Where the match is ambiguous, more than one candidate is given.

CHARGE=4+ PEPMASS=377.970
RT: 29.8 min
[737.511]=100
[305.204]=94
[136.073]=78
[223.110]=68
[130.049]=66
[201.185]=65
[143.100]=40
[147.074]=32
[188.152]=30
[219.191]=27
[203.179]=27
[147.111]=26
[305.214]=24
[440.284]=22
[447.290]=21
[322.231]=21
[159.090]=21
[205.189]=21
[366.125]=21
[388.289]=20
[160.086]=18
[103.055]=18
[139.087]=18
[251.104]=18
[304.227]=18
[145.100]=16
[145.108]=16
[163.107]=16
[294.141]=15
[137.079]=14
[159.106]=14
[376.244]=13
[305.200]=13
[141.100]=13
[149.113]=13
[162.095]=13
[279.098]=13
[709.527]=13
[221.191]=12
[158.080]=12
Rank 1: (itraq8)-K(itraq8)LSYDFQ
Confidence: probable
Calculated monoisotopic mass: 1507.8496 Da
Intensity explained: 31%
Bonds covered: 3 of 6
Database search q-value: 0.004
Neutral mass: 1507.851 Da
Order not fixed by the main ion series: L2-D5
Assignments: y1 = 147.074; y2 = 294.141; b1 = 737.511; y1-17 = 130.049; a1 = 709.527; Y immonium = 136.073; cleaved tag = 305.214; Y immonium M+1 = 137.079

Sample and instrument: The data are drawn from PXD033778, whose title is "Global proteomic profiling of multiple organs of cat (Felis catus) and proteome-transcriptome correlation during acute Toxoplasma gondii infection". The sample comes from Felis catus. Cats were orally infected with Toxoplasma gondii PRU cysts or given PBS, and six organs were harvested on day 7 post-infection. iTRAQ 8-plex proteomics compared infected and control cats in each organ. Protein digestion was performed with trypsin. Note that the instrument was TripleTOF 5600.